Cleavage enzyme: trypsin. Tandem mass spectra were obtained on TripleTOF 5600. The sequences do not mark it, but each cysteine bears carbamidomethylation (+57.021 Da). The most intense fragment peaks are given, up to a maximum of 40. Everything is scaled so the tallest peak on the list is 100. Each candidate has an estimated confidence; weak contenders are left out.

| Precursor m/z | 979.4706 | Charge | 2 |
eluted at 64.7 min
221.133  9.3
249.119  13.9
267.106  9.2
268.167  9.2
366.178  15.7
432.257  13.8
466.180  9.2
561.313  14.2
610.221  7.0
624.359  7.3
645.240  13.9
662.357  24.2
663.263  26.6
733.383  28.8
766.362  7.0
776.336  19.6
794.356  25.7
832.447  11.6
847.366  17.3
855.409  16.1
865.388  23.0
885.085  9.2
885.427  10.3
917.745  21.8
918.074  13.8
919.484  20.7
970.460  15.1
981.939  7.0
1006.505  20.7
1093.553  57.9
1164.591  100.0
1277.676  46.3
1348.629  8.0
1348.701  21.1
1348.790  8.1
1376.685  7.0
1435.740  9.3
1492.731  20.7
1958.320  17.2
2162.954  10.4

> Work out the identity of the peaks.
432.257 [y3+ +WVK] | 561.313 [y4+ +E] | 662.357 [y5+ +T] | 733.383 [y6+ +A] | 832.447 [y7+ +V] | 919.484 [y8+ +S] | 1006.505 [y9+ +S] | 1093.553 [y10+ +S] | 1164.591 [y11+ +A] | 1277.676 [y12+ +I] | 1348.701 [y13+ +A] | 1435.740 [y14+ +S] | 855.409 [y17++ +GCG] | 249.119 [b2+ +TF] | 466.180 [b4+ +GC] | 610.221 [b6+ +GS] | 794.356 [b8+ +AI] | 865.388 [b9+ +A] | 663.263 [b7-H2O+] | 776.336 [b8-H2O+] | 847.366 [b9-H2O+] | 970.460 [prec-H2O++]

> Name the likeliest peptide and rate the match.
* TFGCGSAIASSSVATEWVK (confidence 95%)